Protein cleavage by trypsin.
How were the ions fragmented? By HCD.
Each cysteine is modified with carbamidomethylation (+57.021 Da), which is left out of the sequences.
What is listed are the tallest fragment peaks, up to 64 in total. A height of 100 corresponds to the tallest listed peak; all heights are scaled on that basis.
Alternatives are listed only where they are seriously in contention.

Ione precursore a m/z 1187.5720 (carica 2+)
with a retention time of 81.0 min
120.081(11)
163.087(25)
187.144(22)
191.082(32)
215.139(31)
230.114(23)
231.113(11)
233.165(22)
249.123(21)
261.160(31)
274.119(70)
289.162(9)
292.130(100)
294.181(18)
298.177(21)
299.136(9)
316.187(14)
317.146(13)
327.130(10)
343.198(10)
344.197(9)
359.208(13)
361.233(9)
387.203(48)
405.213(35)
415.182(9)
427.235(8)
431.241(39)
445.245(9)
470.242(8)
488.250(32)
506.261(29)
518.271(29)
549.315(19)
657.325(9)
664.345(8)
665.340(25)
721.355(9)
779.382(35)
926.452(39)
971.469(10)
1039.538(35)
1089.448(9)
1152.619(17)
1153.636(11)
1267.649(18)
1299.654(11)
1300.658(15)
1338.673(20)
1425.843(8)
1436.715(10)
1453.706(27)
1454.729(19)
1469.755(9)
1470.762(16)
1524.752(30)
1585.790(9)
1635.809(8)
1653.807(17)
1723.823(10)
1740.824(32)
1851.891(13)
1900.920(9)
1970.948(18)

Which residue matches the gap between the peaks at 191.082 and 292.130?
The spacing of 101.048 matches threonine (T), whose residue mass is 101.048.

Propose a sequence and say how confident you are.
[Carbamyl]-FTLTQSEADADILFNFSHFK
Certainty: confident, 99%
Other contenders: none found

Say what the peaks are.
imm(F) at 120.081 | a1 at 163.087 | internal TL-CO at 187.144 | b1 at 191.082 | internal TL at 215.139 | internal TQ at 230.114 | internal LF-CO at 233.165 | internal LF at 261.160 | b2-H2O at 274.119 | b2 at 292.130 | y2 at 294.181 | internal TLT-H2O at 298.177 | internal TQS-H2O at 299.136 | internal TLT at 316.187 | internal TQS at 317.146 | internal LTQ at 343.198 | b3-H2O at 387.203 | b3 at 405.213 | internal DADI at 415.182 | y3 at 431.241 | b4-H2O at 488.250 | b4 at 506.261 | y4 at 518.271 | y5 at 665.340 | b6 at 721.355 | y6 at 779.382 | y7 at 926.452 | y8 at 1039.538 | y9 at 1152.619 | y10 at 1267.649 | y11 at 1338.673 | y12 at 1453.706 | y13 at 1524.752 | y14 at 1653.807 | y15 at 1740.824

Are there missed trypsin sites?
No, none.

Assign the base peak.
m/z 292.130 is assigned as b2, that is, the first 2 residues (FT), charge 1+.

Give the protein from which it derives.
Tubulin--tyrosine ligase-like protein 12 (TTLL12, Q14166), residues 323 to 342.